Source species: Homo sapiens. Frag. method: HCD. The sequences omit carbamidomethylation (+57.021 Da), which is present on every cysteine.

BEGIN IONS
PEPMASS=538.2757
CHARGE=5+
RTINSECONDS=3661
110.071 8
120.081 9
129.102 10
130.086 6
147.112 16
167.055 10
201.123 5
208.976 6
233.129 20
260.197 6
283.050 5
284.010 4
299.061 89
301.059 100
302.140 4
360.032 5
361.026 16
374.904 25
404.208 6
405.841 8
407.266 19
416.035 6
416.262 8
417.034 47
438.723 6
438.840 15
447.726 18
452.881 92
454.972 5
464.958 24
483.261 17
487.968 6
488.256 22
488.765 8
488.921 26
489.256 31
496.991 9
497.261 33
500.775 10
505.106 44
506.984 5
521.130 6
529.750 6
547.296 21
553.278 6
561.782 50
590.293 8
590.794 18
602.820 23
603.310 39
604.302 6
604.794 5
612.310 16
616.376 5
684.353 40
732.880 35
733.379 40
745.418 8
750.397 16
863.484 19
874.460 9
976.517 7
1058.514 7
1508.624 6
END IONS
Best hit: PPKSHPYSVETPYGFHLDLDFLK - confident, 99%
Precursor mass error: -0.4 ppm; Share of listed intensity explained: 40%; Bonds covered: 14 of 22; Observed mass: 2686.342 Da; Order not shown by the fragments: P1-H5, P6-Y7, G14-F15, D18-D20
Fragment ions:
* 110.071 = Imm-H
* 120.081 = Imm-F
* 129.102 = y1-H2O+
* 130.086 = y1-NH3+
* 147.112 = y1+
* 260.197 = y2+
* 404.208 = b7++
* 407.266 = y3+
* 438.723 = b8-H2O++
* 447.726 = b8++
* 488.256 = b9-H2O++
* 488.921 = y12+++
* 489.256 = y12+++ 13C
* 497.261 = b9++
* 500.775 = y8++
* 547.296 = b5+
* 561.782 = b10++
* 602.820 = y10++
* 612.310 = b11++
* 684.353 = y11++
* 732.880 = y12++
* 733.379 = y6-NH3+
* 750.397 = y6+
* 863.484 = y7+